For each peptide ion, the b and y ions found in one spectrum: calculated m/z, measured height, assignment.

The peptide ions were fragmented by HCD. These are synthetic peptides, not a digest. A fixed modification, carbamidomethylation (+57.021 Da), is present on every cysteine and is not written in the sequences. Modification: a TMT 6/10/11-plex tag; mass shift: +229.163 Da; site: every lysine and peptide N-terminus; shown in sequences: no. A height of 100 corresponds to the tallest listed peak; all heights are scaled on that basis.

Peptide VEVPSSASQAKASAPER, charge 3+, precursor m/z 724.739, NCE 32
175.119: 57 y1
329.239: 37 b1
401.214: 19 y3
458.281: 57 b2
472.251: 9 y4
494.293: 7 y7++
529.811: 10 y8++
557.350: 62 b3
559.283: 11 y5
593.841: 7 y9++
630.321: 14 y6
637.357: 12 y10++
672.875: 6 y11++
716.391: 9 y12++
741.434: 6 b5
759.907: 4 y13++
771.948: 25 b11++
807.467: 17 b12++
808.434: 100 y14++
828.466: 6 b6
850.983: 17 b13++
857.968: 33 y15++
886.501: 37 b14++
922.489: 42 y16++
986.536: 5 b8
987.578: 5 y7
999.549: 37 b16++
1058.616: 5 y8
1615.860: 3 y14

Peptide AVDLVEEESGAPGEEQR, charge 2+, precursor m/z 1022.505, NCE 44
175.119: 21 y1
301.207: 47 b1
303.178: 22 y2
400.276: 16 b2
432.220: 8 y3
515.303: 100 b3
561.263: 1 y4
618.284: 2 y5
628.387: 28 b4
715.337: 11 y6
727.455: 13 b5
786.374: 3 y7
843.396: 4 y8
856.498: 10 b6
930.428: 8 y9
985.540: 4 b7
1059.470: 3 y10
1114.583: 2 b8
1188.513: 3 y11
1317.555: 2 y12
1416.624: 1 y13
1529.708: 3 y14

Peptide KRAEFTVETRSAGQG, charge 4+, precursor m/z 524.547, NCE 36
248.515: 3 b2+++
315.208: 20 b4+++
364.231: 3 b5+++
397.913: 25 b6+++
430.936: 11 b7+++
472.308: 8 b4++
473.950: 25 b8+++
545.842: 7 b5++
559.666: 13 b10+++
588.677: 11 b11+++
596.366: 32 b6++
612.356: 16 b12+++
631.363: 100 b13+++
645.900: 12 b7++
674.049: 17 b14+++
676.337: 8 y7
710.422: 17 b8++
805.380: 13 y8